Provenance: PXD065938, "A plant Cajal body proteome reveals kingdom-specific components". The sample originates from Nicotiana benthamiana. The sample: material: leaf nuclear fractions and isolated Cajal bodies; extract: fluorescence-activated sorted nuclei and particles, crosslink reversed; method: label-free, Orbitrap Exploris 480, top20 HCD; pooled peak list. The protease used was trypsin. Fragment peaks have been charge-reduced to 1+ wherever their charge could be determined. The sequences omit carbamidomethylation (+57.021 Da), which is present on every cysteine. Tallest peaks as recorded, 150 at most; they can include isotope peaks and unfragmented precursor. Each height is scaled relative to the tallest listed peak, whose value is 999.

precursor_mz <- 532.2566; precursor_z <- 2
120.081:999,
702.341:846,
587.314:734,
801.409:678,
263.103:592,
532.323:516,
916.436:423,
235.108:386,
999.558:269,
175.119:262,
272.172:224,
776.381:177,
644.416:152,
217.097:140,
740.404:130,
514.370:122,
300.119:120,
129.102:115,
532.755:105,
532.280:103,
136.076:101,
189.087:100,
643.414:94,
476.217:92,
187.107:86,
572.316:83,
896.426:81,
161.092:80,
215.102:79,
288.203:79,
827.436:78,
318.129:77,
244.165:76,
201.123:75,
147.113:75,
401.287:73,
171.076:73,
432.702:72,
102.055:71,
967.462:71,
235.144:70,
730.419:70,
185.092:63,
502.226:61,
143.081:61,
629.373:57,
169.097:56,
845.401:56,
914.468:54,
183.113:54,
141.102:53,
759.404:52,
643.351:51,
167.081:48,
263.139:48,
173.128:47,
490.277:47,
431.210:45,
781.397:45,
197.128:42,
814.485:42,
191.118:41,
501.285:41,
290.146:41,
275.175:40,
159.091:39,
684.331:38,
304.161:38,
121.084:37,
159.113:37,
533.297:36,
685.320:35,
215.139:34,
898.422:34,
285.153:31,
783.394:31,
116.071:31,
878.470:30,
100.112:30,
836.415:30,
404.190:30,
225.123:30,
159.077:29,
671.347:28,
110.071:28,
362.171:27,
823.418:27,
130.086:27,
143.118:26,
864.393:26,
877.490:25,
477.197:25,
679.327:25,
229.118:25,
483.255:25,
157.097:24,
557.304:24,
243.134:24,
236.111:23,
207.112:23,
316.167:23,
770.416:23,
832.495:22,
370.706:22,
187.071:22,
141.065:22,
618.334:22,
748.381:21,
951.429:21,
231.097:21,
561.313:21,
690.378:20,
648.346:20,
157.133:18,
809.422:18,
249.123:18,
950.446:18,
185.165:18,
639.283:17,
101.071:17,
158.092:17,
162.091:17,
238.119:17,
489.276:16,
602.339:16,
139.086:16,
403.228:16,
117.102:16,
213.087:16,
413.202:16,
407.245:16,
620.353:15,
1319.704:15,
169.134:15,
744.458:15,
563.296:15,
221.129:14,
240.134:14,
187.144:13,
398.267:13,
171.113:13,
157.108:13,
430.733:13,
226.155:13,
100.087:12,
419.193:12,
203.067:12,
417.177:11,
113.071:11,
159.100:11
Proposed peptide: FDVDSPVER
Confidence: very strong, 99%
Modified residues: none | Precursor error: +0.4 ppm | Measured neutral mass: 1062.499 Da
Labelled peaks: 102.055 is Imm-E, 120.081 is Imm-F, 121.084 is Imm-F 13C, 157.097 is int(SP-CO), 157.108 is y1-H2O, 158.092 is y1-NH3, 167.081 is int(SP-H2O), 169.134 is int(PV-CO), 175.119 is y1, 185.092 is int(SP), 187.107 is int(DV-CO), 197.128 is int(PV), 201.123 is int(VE-CO), 203.067 is int(DS), 215.102 is int(DV), 229.118 is int(VE), 235.108 is a2, 236.111 is a2 13C, 263.103 is b2, 285.153 is y5-H2O++, 300.119 is int(DSP), 304.161 is y2, 362.171 is b3, 403.228 is y3, 413.202 is int(SPVE), 477.197 is b4, 483.255 is y4-NH3, 587.314 is y5, 684.331 is y6-H2O, 685.320 is y6-NH3, 702.341 is y6, 783.394 is y7-H2O, 801.409 is y7, 898.422 is y8-H2O, 916.436 is y8